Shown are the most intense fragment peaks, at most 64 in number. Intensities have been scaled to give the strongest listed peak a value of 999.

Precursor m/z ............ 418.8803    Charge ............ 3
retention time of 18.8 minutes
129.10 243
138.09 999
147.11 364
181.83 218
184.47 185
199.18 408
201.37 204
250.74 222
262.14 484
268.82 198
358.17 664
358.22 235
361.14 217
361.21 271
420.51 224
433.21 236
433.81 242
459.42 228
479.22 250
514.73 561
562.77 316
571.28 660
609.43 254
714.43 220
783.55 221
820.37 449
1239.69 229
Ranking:
#1 LLAHSNEEVDK 99%
Formula: C53H87N15O20
Calculated mass: 1253.6252 Da
Error: -4.9 ppm
Backbone bonds with an ion: 7 of 10
Protein match: Uncharacterized protein (NVIE_018270, A0A060HSE2)
Residues: 44-54
Observed mass: 1253.619 Da
Order taken from the database: S5-E8
Peak assignments: y1-H2O (129.10); y1 (147.11); a2 (199.18); y2 (262.14); y3 (361.21); y8++ (479.22); y9++ (514.73); y10-NH3++ (562.77); y10++ (571.28); y7 (820.37)

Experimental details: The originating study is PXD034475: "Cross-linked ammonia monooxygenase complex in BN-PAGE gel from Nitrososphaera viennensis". The biological material was derived from Nitrososphaera viennensis EN76. Sample conditions: strain: EN76; material: membrane protein complex (ammonia monooxygenase band); treatment: DSSO cross-linking; medium: freshwater medium with ammonium chloride and pyruvate, continuous culture; extract: DDM membrane extract, BN-PAGE band 7. Peptides were produced with trypsin as the protease. Run on Q Exactive HF, fragmented with HCD.